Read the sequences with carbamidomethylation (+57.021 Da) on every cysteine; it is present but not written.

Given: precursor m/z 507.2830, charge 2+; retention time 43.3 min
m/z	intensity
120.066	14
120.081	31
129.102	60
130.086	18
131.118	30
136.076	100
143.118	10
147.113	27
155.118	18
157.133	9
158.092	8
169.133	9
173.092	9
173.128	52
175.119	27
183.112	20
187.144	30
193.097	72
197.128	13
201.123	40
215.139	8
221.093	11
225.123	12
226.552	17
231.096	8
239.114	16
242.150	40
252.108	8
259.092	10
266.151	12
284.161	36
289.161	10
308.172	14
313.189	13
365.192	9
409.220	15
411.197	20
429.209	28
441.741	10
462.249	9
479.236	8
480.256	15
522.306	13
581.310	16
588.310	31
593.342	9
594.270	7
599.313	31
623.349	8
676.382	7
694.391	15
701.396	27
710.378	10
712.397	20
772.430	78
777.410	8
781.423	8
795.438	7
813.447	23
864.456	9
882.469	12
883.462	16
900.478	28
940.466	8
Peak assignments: 120.07 (y1 +T) | 429.21 (y4 +HTA) | 599.31 (y6 +GL) | 712.40 (y7 +L) | 813.45 (y8 +T) | 900.48 (y9 +S) | 201.12 (b2 +LS) | 173.09 (y2-H2O) | 411.20 (y4-H2O) | 581.31 (y6-H2O) | 694.39 (y7-H2O) | 795.44 (y8-H2O) | 882.47 (y9-H2O) | 441.74 (y9-H2O^2+) | 183.11 (b2-H2O) | 284.16 (b3-H2O) | 173.13 (a2) | 308.17 (internal-GLH) | 409.22 (internal-GLHT)
Proposed sequence: LSTLGLHTAT
ID confidence: confident, 99%
Modified residues: none
Elemental formula: C44H76N12O15
Calculated mass: 1012.5553 Da
Cleavages seen: 6 of 9
From protein: Glycosyltransferase (Ferpe_0502, H9UAU7)
Position in protein: 305-314
Taxon: Fervidobacterium pennivorans
Measured neutral mass: 1012.551 Da
Termini: one end was not made by the enzyme

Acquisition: Species of origin: Fervidobacterium pennivorans DSM 9078. Protein cleavage by trypsin. Measurements were performed with Orbitrap Exploris 480 as the instrument.